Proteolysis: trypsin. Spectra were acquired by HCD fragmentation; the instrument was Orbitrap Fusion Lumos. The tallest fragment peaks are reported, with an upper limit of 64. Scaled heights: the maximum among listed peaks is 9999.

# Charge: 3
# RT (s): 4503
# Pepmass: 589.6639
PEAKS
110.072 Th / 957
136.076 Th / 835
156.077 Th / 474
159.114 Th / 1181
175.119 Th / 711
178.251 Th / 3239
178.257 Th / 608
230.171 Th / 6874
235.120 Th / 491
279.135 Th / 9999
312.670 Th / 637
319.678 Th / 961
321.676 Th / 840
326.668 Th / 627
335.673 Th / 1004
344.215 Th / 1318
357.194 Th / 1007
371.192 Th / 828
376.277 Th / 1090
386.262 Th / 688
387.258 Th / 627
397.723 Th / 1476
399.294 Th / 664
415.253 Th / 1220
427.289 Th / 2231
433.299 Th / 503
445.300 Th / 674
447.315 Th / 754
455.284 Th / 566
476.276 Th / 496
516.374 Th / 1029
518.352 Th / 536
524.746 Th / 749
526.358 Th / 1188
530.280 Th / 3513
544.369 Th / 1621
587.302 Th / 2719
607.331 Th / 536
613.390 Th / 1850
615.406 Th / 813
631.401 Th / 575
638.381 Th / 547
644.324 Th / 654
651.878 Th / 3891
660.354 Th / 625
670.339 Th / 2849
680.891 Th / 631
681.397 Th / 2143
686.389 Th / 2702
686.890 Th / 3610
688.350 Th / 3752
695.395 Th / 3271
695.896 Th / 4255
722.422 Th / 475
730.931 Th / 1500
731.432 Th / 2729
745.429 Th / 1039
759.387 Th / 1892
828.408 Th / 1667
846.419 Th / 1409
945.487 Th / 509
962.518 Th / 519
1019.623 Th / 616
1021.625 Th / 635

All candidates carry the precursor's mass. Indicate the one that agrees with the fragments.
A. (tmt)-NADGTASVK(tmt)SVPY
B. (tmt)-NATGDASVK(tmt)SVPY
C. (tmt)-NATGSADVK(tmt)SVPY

Best fit: A

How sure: 0.99
Fragment matches: y2 at 279.135, intact tag at 230.171, b10(2+)+i at 695.896, b9(2+) at 651.878, b5 at 688.350, b10-H2O(2+)+i at 686.890, b3 at 530.280, b10(2+) at 695.395, b5-H2O at 670.339, b4 at 587.302, b10-H2O(2+) at 686.389, internal K(tmt)S-H2O at 427.289, b6 at 759.387, b7-H2O at 828.408, internal SVK(tmt) at 544.369, b7 at 846.419, b1 at 344.215, b2 at 415.253, internal SVK(tmt)-H2O at 526.358, immonium Y at 136.076, internal ASVK(tmt) at 615.406, internal K(tmt)S at 445.300, a2 at 387.258, a5 at 660.354, internal SVK(tmt)S at 631.401, b8 at 945.487